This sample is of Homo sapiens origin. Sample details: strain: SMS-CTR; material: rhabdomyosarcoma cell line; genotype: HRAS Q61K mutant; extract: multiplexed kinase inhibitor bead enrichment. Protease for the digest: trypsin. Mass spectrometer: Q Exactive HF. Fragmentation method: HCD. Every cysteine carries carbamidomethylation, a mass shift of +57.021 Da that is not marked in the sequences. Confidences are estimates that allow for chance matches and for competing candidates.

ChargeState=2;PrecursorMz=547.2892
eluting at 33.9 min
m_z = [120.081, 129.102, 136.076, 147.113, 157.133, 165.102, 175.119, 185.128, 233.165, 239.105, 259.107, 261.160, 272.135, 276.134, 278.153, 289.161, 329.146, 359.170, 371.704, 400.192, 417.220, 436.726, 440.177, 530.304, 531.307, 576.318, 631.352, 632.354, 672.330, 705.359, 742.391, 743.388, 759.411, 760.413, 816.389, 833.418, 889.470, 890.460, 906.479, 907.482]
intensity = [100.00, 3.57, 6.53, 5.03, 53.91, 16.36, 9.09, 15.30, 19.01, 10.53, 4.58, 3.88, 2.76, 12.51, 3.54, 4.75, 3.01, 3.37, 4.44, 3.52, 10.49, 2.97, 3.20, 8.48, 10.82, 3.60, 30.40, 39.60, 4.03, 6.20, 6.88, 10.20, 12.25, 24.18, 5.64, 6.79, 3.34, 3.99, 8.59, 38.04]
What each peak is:
Imm-F 120.081
y1-18 129.102
y1 147.113
a2 233.165
b2 261.160
y2 278.153
int. QEA 329.146
y5 576.318
y6 705.359
y7-17 816.389
y7 833.418
Candidate: FLQEAQVMK (confidence 85%)
Modified residues: none; Formula: C49H80N12O14S; Calculated mass: 1092.5638 Da; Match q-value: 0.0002; Protein match: Proto-oncogene tyrosine-protein kinase Src (SRC, P12931); Protein positions: 310-318; Specificity: one end was not made by the enzyme; Order taken from the database: F1-L2, A5-V7